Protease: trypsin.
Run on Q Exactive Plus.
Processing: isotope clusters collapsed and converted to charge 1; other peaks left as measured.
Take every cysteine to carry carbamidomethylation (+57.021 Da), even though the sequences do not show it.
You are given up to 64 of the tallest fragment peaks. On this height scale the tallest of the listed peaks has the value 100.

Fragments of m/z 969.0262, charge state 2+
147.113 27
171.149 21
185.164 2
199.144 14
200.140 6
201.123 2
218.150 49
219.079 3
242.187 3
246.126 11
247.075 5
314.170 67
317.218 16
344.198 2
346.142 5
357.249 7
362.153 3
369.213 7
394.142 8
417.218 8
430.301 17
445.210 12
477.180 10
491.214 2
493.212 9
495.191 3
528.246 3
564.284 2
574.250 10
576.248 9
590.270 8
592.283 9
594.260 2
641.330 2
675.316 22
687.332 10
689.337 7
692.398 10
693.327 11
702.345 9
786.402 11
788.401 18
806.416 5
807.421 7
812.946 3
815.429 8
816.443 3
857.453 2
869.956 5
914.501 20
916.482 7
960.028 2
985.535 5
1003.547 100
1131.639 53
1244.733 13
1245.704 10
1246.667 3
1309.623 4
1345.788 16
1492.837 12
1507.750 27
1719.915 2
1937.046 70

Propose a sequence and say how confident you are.
VVDMFTIKPVDFDLVAK (prob. 99%)

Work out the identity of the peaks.
mz,ion
147.113,y1
171.149,a2
199.144,b2
200.140,y2-H2O
201.123,y2-NH3
218.150,y2
219.079,int(DM-CO)
242.187,int(IK)
247.075,int(DM)
314.170,b3
317.218,y3
346.142,int(VDM)
394.142,int(DMF)
417.218,a4
430.301,y4
445.210,b4
491.214,int(DFDL)
493.212,int(VDMF)
495.191,int(DMFT)
564.284,a5
574.250,int(PVDFD)
592.283,b5
675.316,b6-H2O
687.332,int(PVDFDL)
692.398,y6
693.327,b6
788.401,b7-H2O
806.416,b7
807.421,y7
869.956,y15^2+
960.028,parent-H2O^2+
985.535,y9-H2O
1003.547,y9
1131.639,y10
1244.733,y11
1345.788,y12
1492.837,y13
1507.750,b13
1719.915,b15
1937.046,parent

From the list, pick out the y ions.
y1, y2, y3, y4, y6, y7, y9, y10, y11, y12, y13 and y15.

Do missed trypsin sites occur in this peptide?
No missed sites.

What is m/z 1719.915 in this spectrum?
What appears at m/z 1719.915 is b15, namely the first 15 residues (VVDMFTIKPVDFDLV), charge 1+.

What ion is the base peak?
The signal at m/z 1003.547 is annotated y9: the last 9 residues (PVDFDLVAK), charge 1+.